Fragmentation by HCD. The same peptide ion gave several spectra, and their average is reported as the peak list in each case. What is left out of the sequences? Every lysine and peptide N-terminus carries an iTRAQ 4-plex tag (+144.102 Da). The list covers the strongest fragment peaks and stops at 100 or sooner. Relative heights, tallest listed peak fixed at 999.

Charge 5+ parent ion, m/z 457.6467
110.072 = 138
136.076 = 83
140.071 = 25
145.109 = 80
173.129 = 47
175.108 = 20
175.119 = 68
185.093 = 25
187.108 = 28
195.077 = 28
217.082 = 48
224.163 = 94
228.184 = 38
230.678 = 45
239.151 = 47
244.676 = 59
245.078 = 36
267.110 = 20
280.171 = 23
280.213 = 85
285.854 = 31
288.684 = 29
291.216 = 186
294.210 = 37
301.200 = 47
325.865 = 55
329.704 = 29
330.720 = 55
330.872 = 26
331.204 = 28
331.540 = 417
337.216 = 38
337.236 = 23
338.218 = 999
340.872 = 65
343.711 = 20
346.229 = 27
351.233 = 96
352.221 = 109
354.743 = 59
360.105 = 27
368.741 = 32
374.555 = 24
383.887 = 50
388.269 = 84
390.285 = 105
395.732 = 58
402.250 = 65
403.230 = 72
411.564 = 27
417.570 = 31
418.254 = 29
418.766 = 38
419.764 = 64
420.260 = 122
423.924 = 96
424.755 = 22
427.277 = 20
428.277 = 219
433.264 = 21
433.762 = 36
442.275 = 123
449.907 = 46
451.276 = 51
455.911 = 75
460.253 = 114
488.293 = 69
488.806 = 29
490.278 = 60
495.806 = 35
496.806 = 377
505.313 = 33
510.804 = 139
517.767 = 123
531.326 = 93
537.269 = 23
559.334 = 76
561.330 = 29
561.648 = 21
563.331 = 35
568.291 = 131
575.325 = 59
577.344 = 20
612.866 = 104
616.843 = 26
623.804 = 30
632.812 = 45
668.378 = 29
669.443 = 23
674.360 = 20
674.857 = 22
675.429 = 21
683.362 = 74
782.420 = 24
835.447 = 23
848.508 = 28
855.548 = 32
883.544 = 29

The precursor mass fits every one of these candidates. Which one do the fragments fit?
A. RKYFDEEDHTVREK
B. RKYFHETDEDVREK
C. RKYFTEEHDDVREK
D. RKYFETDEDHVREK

B
Matching b and y ions: 10 for A, 21 for B, 11 for C and 10 for D.

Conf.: secure
Ion assignments: 110.072 (imm H) | 136.076 (imm Y) | 145.109 (tag ion) | 217.082 (internal-TD) | 245.078 (internal-DE) | 267.110 (internal-HE) | 280.171 (y3-17^2) | 288.684 (y3^2) | 291.216 (y1) | 329.704 (y4-17^2) | 338.218 (y4^2) | 340.872 (b5^3) | 360.105 (internal-DED) | 368.741 (b3^2) | 383.887 (b6^3) | 395.732 (y5^2) | 402.250 (y2-18) | 403.230 (y2-17) | 417.570 (b7^3) | 420.260 (y2) | 433.762 (b4-17^2) | 442.275 (b4^2) | 455.911 (b8^3) | 460.253 (y6^2) | 510.804 (b5^2) | 517.767 (y7^2) | 537.269 (b10^3) | 559.334 (y3-17) | 568.291 (y8^2) | 575.325 (b6^2) | 616.843 (b7-18^2) | 623.804 (y9-18^2) | 632.812 (y9^2) | 674.360 (b8-18^2) | 674.857 (b8-18^2 iso1) | 675.429 (y4) | 683.362 (b8^2) | 855.548 (a4) | 883.544 (b4)